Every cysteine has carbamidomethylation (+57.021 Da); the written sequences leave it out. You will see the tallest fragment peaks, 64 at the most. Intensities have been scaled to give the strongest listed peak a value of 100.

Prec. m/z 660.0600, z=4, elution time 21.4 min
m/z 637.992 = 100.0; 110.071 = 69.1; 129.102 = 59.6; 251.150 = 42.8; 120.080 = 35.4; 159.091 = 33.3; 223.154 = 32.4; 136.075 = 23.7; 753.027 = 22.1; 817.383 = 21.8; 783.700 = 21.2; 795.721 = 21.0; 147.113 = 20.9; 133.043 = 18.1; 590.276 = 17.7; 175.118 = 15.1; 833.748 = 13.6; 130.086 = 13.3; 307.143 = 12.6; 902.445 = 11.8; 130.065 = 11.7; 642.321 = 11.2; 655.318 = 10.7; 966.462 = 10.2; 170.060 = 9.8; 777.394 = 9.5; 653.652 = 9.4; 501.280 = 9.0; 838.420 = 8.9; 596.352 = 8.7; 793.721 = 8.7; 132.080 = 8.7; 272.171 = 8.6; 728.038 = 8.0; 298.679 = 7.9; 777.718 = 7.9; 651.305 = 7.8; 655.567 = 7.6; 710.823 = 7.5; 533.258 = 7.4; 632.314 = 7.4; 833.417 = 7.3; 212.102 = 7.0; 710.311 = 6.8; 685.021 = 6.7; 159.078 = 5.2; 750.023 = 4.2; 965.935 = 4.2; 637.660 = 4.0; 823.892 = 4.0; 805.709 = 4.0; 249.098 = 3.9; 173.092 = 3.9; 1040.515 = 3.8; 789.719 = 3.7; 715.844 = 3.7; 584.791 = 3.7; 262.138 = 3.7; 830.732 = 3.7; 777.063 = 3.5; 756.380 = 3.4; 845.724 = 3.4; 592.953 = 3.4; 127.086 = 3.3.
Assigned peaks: 147.113 y1+ +K, 262.138 y2+ +D, 533.258 y5+ +PSS, 590.276 y6+ +G, 715.844 y14++, 750.023 y21+++, 783.700 y22+++ +T, 817.383 y23+++ +T, 129.102 y1-H2O+, 130.086 y1-NH3+, 965.935 b17-NH3++, 655.318 precursor-H2O++++, 133.043 C(cam) immonium, 136.075 Y immonium, 159.091 W immonium, 655.567 precursor-H2O++++ M+1
Sequence: WTTYRGPETNPRPGSCSVGPSSDK picked at isotope +1
Conf.: very likely, 90%
Formula: C111H170N34O39S; Calculated monoisotopic mass: 2635.2085 Da; Cleavages seen: 8 of 23; Protein match: Semaphorin-4A (SEMA4A, Q9H3S1); Protein's organism: Homo sapiens

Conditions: Origin (species): Homo sapiens. Sample conditions: material: urine; clinical group: healthy; extract: protein fraction (ultrafiltration retentate, digested); fraction: fraction 7-9; method: LC-MS/MS, Q Exactive. Fragmentation used: HCD.